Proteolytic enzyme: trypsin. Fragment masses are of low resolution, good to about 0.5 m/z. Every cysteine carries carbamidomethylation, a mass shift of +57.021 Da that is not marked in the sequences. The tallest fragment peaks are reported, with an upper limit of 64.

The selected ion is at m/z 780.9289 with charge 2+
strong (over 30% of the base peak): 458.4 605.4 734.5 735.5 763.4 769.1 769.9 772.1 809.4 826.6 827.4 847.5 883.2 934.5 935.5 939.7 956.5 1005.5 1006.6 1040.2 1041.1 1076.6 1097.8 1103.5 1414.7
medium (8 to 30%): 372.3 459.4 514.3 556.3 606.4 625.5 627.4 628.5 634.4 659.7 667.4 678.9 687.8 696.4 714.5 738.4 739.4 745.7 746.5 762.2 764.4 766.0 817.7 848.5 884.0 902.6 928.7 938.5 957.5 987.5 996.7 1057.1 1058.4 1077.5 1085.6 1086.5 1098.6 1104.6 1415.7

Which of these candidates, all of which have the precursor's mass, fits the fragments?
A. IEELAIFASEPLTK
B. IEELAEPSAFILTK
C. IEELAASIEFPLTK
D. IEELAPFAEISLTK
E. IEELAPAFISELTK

IEELAASIEFPLTK, option C.

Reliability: firm, 99%
Explained peaks: 458.4 [y4] | 605.4 [y5] | 734.5 [y6] | 847.5 [y7] | 934.5 [y8] | 1005.5 [y9] | 1076.6 [y10] | 372.3 [b3] | 556.3 [b5] | 627.4 [b6] | 714.5 [b7] | 956.5 [b9] | 1103.5 [b10] | 1414.7 [b13] | 987.5 [y9-H2O] | 696.4 [b7-H2O] | 938.5 [b9-H2O] | 1085.6 [b10-H2O] | 772.1 [parent-H2O²⁺] | 459.4 [y4 13C] | 606.4 [y5 13C] | 628.5 [b6 13C] | 735.5 [y6 13C] | 848.5 [y7 13C] | 935.5 [y8 13C] | 957.5 [b9 13C] | 1006.6 [y9 13C] | 1077.5 [y10 13C] | 1086.5 [b10-H2O 13C] | 1104.6 [b10 13C] | 1415.7 [b13 13C]